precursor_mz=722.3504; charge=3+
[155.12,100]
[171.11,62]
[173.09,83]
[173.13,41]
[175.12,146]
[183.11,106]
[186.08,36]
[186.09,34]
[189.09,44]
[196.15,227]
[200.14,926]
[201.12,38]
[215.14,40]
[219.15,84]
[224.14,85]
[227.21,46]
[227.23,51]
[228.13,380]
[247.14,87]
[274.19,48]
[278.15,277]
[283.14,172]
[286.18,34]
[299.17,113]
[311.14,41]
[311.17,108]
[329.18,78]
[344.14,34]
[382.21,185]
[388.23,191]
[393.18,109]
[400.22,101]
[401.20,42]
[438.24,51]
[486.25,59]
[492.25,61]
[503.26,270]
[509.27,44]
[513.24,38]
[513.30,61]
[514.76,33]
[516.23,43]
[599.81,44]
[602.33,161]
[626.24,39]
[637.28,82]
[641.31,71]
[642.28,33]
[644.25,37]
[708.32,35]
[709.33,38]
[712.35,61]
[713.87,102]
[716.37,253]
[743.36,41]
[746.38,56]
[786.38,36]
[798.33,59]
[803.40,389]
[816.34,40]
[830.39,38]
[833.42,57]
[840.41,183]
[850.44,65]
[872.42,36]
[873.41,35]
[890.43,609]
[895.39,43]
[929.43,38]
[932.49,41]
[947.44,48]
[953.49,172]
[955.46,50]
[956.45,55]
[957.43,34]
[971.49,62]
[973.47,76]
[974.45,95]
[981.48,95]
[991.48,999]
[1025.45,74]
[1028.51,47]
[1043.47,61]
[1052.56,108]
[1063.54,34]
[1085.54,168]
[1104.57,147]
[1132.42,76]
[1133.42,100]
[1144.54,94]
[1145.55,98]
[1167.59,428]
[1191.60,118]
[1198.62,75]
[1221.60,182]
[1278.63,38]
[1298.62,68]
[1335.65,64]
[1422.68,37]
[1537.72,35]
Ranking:
#1 NITALDDSGSSITSSNVDNVR (0.99)
Elemental formula: C86H145N27O38; Monoisotopic mass: 2164.0244 Da; Precursor error: +2.3 ppm; Backbone bonds with an ion: 19 of 20; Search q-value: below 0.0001; Source protein: Protein kinase C (prkcaa, A0A8M9PM31); Position in protein: 322-342; Taxon: Danio rerio; Residues the ladder does not order: N1-I2
Assigned peaks: y9 = 991.48; a2 = 200.14; y8 = 890.43; y7 = 803.40; b2 = 228.13; y4 = 503.26; y6 = 716.37; y3 = 388.23; b4-H2O = 382.21; y5 = 602.33; y10 = 1104.57; y1 = 175.12; y11 = 1191.60; b3-H2O = 311.17; internal SI-H2O = 183.11; b4 = 400.22; b10 = 974.45; internal TA = 173.09; b3 = 329.18; y9-H2O = 973.47; y13 = 1335.65; b5 = 513.30; b11-H2O = 1043.47; y2 = 274.19; internal TS = 189.09; internal TALD = 401.20; internal SI-CO = 173.13; b7 = 743.36; internal IT = 215.14; b8 = 830.39; y12 = 1278.63; internal SI = 201.12; y14 = 1422.68; y7-NH3 = 786.38; y8-H2O = 872.42; y8-NH3 = 873.41; y15 = 1537.72; internal ITA = 286.18; internal LDD = 344.14
Apparently also in the isolation window: GLQYMQGGVASGFK (2+), giving b2 = 171.11; b3 = 299.17; y4 = 438.24; y5 = 509.27; y9 = 850.44; y10 = 981.48; y11 = 1144.54

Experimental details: Sample organism: Danio rerio. Digestion enzyme: trypsin. Fragmentation technique: HCD.